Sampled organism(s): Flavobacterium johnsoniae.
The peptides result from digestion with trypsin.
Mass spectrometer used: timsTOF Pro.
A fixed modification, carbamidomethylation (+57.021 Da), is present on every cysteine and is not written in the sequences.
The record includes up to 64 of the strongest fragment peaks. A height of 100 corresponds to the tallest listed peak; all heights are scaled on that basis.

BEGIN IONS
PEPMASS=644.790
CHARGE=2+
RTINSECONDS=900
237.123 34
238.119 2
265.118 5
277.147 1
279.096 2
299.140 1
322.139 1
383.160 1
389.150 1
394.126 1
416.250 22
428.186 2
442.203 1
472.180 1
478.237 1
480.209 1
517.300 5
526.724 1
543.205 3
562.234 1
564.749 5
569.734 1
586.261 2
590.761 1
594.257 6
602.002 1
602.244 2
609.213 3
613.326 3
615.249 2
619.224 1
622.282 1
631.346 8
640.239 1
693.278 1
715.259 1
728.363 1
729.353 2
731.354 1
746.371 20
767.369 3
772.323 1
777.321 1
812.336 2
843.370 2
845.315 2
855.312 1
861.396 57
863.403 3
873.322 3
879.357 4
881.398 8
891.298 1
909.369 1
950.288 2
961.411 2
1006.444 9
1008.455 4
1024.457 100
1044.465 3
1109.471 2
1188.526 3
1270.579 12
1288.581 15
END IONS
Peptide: TYYDDNTPATK (99%)
Mods: none; Elemental formula: C56H81N13O22; Theoretical neutral mass: 1287.5619 Da; Intensity explained: 72%; Cleavages seen: 7 of 10; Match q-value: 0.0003; Organism: Flavobacterium johnsoniae; Precursor neutral mass: 1287.565 Da; Termini: one end was not made by the enzyme; Order taken from the database: P8-K11
Peaks accounted for: y9 = 1024.457 | y8 = 861.396 | a2 = 237.123 | y4 = 416.250 | y7 = 746.371 | y9-H2O = 1006.444 | y6 = 631.346 | y10²⁺ = 594.257 | y5 = 517.300 | b2 = 265.118 | b7 = 873.322 | b4 = 543.205 | y6-H2O = 613.326 | b3 = 428.186 | y8-H2O = 843.370 | y7-NH3 = 729.353 | internal YD = 279.096 | internal YDD = 394.126 | b7-H2O = 855.312 | y7-H2O = 728.363